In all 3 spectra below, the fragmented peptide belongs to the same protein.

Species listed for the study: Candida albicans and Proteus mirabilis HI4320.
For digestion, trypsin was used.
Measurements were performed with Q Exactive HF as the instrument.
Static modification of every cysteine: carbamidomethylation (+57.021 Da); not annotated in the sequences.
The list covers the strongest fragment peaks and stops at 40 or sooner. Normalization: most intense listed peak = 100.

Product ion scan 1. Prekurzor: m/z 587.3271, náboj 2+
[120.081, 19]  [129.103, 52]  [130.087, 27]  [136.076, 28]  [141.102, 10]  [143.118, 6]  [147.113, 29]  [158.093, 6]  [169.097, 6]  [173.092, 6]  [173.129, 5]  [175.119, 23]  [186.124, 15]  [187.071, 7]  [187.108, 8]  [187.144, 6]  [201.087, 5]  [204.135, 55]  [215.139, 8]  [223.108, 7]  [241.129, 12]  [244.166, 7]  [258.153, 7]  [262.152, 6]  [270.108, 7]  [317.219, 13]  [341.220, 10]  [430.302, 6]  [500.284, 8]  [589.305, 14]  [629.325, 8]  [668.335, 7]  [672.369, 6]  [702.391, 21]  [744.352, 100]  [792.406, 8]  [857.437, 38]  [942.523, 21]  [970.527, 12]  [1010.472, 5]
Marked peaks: y1-18 (129.103) | y1-17 (130.087) | y1 (147.113) | y2-18 (186.124) | y2-17 (187.108) | y2 (204.135) | b2-17 (241.129) | b2 (258.153) | y3 (317.219) | y4 (430.302) | b4 (500.284) | b5 (629.325) | b6 (744.352) | b7 (857.437) | a8 (942.523) | b8 (970.527)
Best hit: TRIEEDLLGK - 0.99

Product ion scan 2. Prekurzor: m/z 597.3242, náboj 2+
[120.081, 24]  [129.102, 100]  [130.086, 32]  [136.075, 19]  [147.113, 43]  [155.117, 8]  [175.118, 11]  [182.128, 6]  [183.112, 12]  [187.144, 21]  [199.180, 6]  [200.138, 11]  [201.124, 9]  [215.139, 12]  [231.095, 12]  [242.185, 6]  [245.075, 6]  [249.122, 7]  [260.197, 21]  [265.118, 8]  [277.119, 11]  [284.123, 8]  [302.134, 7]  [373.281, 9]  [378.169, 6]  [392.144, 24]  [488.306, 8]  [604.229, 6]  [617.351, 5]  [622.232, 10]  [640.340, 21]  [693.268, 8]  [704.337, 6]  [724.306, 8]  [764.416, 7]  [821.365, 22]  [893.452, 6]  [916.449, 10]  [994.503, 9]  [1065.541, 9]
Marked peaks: F immonium (120.081) | y1-18 (129.102) | y1-17 (130.086) | y1 (147.113) | b2-18 (182.128) | b2-17 (183.112) | b2 (200.138) | int(TE) (231.095) | y2-18 (242.185) | int(ED) (245.075) | int(EF-28) (249.122) | y2 (260.197) | int(EF) (277.119) | int(ATE-18) (284.123) | int(ATE) (302.134) | y3 (373.281) | int(FED) (392.144) | y4 (488.306) | y5 (617.351) | y6 (764.416) | b7 (821.365) | y7 (893.452) | b8-18 (916.449) | y8 (994.503) | y9 (1065.541)
Best hit: KATEFEDILK - 0.99

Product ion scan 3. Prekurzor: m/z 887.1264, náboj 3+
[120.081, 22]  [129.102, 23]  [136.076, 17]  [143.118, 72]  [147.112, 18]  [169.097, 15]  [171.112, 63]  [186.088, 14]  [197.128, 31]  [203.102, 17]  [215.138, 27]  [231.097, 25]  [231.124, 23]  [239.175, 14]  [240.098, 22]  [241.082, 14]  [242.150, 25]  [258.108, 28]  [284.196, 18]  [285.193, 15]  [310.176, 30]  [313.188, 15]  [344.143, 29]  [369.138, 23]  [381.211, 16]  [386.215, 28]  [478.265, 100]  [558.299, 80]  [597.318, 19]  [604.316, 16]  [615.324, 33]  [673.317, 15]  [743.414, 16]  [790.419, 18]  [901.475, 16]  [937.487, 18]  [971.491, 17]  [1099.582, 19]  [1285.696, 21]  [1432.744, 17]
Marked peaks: F immonium (120.081) | y1-18 (129.102) | Y immonium (136.076) | a2 (143.118) | y1 (147.112) | int(PA) (169.097) | b2 (171.112) | int(LT-18) (197.128) | int(TE-28) (203.102) | int(LT) (215.138) | int(TE) (231.097) | y4-17(2+) (231.124) | int(EQ-18) (240.098) | int(QL) (242.150) | int(EQ) (258.108) | b3 (284.196) | y2 (310.176) | int(LDD) (344.143) | y3 (381.211) | y4 (478.265) | y5 (615.324) | y6 (743.414) | y9 (1099.582) | y11 (1285.696) | y12 (1432.744)
Best hit: GLLTEEQLDDIFSVENLKHPAYK - 0.99

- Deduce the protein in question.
  Aspartate ammonia-lyase (aspA, B4EXE5, Proteus mirabilis).

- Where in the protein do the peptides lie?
  TRIEEDLLGK (5-14), KATEFEDILK (177-186), GLLTEEQLDDIFSVENLKHPAYK (446-468).

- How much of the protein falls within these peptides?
  In residues: 43 of 474, or 9%.